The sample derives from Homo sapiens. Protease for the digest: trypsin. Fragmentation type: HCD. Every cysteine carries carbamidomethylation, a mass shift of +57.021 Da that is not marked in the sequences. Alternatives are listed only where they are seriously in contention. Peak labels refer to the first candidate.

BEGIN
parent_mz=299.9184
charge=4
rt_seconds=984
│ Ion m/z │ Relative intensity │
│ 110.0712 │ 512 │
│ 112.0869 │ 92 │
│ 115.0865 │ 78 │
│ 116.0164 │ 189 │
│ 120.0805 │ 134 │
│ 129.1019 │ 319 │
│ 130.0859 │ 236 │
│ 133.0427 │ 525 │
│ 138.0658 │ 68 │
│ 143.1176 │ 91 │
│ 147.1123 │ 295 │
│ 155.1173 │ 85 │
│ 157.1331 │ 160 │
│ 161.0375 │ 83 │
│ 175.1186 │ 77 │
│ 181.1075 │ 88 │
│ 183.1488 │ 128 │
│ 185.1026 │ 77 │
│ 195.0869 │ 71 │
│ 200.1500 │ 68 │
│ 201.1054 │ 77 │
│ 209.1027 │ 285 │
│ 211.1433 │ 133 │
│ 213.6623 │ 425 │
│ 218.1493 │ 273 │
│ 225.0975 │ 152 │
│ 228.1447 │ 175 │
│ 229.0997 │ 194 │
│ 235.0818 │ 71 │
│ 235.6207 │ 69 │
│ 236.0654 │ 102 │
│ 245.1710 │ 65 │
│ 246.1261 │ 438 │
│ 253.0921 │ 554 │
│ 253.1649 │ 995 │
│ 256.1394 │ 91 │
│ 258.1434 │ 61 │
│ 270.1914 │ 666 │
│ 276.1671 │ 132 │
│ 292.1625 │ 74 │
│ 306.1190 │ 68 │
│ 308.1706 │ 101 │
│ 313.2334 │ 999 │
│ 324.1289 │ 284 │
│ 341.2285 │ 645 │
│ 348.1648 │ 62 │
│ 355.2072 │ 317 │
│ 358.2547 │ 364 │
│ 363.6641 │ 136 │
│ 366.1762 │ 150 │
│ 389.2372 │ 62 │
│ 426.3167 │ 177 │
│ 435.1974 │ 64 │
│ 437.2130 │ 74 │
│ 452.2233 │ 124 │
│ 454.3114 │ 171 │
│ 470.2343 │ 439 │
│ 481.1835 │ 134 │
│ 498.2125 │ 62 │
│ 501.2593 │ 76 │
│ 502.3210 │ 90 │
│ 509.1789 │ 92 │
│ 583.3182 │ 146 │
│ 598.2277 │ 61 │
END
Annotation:
313.2334,a3
253.1649,b2-NH3
270.1914,b2
341.2285,b3
253.0921,internal DH
133.0427,imm. C(cam)
110.0712,imm. H
470.2343,y4
129.1019,y1-H2O
355.2072,y3
147.1123,y1
209.1027,internal HA
324.1289,internal DHA
218.1493,y2
130.0859,y1-NH3
426.3167,a4
228.1447,internal RA
454.3114,b4
225.0975,internal DH-CO
366.1762,internal LDH
583.3182,y5
363.6641,y6-NH3^2+
452.2233,y4-H2O
112.0869,imm. R-NH3
181.1075,internal HA-CO
501.2593,internal RAIC
292.1625,y5^2+
437.2130,internal LDHA
235.6207,y4^2+
200.1500,internal RA-CO
Top candidate: LRAICLDHAK (99%)
Modifications: only the fixed ones
Calculated mass: 1195.6496 Da
Error: -4.2 ppm
From protein: Ubiquitin carboxyl-terminal hydrolase 9X (USP9X, Q93008)
Species: Homo sapiens
Neutral mass: 1195.644 Da